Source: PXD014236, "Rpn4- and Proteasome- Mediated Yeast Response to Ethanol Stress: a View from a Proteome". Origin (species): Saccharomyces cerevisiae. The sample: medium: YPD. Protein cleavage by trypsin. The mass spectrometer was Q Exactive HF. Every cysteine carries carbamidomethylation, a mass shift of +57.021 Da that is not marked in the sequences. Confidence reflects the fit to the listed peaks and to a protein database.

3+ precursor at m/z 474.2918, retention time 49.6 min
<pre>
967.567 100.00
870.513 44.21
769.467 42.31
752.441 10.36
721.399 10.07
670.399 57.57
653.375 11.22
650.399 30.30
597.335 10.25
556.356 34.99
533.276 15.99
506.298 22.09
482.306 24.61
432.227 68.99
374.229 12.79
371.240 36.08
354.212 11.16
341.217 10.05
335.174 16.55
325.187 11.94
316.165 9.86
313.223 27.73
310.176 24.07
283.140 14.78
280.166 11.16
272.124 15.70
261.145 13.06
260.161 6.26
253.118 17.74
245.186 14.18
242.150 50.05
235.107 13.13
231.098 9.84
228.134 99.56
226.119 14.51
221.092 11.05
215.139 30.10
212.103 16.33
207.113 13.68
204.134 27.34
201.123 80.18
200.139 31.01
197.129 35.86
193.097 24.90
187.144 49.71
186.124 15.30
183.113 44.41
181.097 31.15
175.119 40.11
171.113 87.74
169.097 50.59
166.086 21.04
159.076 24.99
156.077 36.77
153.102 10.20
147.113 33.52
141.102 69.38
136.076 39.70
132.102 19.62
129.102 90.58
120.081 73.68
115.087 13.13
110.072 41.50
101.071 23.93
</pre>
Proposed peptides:
1. LGGIIPTVNGKPVR	99%
Theoretical neutral mass: 1419.8562 Da
Error: -1.8 ppm
Bond coverage: 10 of 13
Observed mass: 1419.854 Da
Termini: one end was not made by the enzyme
Order not fixed by the main ion series: L1-G2, G10-K11, P12-V13
Fragment ions:
<pre>
967.567 100.00 <y9>
870.513 44.21 <y8>
769.467 42.31 <y7>
752.441 10.36 <y7-NH3>
721.399 10.07 <?>
670.399 57.57 <y6>
653.375 11.22 <y6-NH3>
650.399 30.30 <?>
597.335 10.25 <int. PTVNGK>
556.356 34.99 <y5>
533.276 15.99 <?>
506.298 22.09 <?>
482.306 24.61 <y4-NH3>
432.227 68.99 <?>
374.229 12.79 <?>
371.240 36.08 <y3>
354.212 11.16 <y3-NH3>
341.217 10.05 <b4>
335.174 16.55 <?>
325.187 11.94 <?>
316.165 9.86 <?>
313.223 27.73 <a4>
310.176 24.07 <?>
283.140 14.78 <?>
280.166 11.16 <?>
272.124 15.70 <?>
261.145 13.06 <?>
260.161 6.26 <?>
253.118 17.74 <?>
245.186 14.18 <?>
242.150 50.05 <?>
235.107 13.13 <?>
231.098 9.84 <?>
228.134 99.56 <b3>
226.119 14.51 <?>
221.092 11.05 <?>
215.139 30.10 <?>
212.103 16.33 <?>
207.113 13.68 <?>
204.134 27.34 <?>
201.123 80.18 <?>
200.139 31.01 <a3>
197.129 35.86 <?>
193.097 24.90 <?>
187.144 49.71 <?>
186.124 15.30 <y3²⁺>
183.113 44.41 <?>
181.097 31.15 <?>
175.119 40.11 <y1>
171.113 87.74 <b2>
169.097 50.59 <?>
166.086 21.04 <?>
159.076 24.99 <?>
156.077 36.77 <?>
153.102 10.20 <b2-H2O>
147.113 33.52 <?>
141.102 69.38 <?>
136.076 39.70 <?>
132.102 19.62 <?>
129.102 90.58 <?>
120.081 73.68 <?>
115.087 13.13 <?>
110.072 41.50 <?>
101.071 23.93 <?>
</pre>